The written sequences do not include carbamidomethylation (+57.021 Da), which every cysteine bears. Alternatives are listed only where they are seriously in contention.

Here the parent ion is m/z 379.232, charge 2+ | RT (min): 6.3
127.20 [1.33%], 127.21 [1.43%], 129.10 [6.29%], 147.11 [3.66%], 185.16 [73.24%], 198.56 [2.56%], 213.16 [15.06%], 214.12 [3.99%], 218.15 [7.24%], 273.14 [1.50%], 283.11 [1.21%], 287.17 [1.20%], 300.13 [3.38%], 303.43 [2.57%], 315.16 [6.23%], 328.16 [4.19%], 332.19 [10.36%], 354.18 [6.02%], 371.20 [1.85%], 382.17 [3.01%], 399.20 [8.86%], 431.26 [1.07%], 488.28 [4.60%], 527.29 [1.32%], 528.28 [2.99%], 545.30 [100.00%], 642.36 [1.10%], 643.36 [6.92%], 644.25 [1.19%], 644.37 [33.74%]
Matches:
1. IVGGVNAK (0.99)
Chemical formula: C33H60N10O10 | Theoretical neutral mass: 756.4494 Da | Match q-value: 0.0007 | Protein: Ferrochelatase, mitochondrial (fech, A0A2B4SIC5) | Protein positions: 1025-1032 | Organism: Stylophora pistillata | Residues whose order the peaks leave open: none
Assignments: y1 147.11, y2 218.15, y3 332.19, y4 431.26, y5 488.28, y6 545.30, y7 644.37, b2 213.16, y1-H2O 129.10, y3-NH3 315.16, y6-NH3 528.28, a2 185.16, int(VN) 214.12, int(GGVN) 328.16

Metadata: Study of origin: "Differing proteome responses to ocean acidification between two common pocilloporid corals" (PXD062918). The sample derives from Stylophora pistillata. Sample details: material: whole body tissue; treatment: seawater pCO2 ~480 ppm (control); time: 62 days; medium: seawater at 28 C; method: Q Exactive HF, label-free. Digestion: trypsin. How were the ions fragmented? By HCD.